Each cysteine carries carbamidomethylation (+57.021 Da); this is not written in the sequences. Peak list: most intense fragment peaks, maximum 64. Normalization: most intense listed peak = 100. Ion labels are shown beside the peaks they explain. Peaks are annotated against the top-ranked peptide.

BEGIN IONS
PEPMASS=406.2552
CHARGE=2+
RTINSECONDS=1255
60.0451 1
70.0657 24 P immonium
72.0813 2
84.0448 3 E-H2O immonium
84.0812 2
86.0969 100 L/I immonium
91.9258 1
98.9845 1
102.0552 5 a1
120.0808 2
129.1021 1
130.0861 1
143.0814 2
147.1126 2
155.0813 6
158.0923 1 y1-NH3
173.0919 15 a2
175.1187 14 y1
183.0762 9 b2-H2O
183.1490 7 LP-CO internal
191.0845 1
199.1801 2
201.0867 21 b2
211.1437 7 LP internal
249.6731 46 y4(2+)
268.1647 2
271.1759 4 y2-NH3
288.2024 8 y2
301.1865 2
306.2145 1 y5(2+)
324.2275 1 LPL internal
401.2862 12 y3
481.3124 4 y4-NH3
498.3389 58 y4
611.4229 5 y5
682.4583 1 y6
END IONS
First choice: EALPLIR
P(correct): 75%
Next best: EALPIIR [25%]
I/L variants: identical fragment masses.

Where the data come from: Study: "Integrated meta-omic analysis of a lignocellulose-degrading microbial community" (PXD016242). The sample: organism: SEM1b microbial consortium (Ruminiclostridium thermocellum, Coprothermobacter proteolyticus, Methanothermobacter thermautotrophicus and others); material: cells from culture; medium: spruce cellulose medium; time: 13 h. Peptides were produced with trypsin as the protease. Fragmentation by HCD; spectra measured on Q Exactive.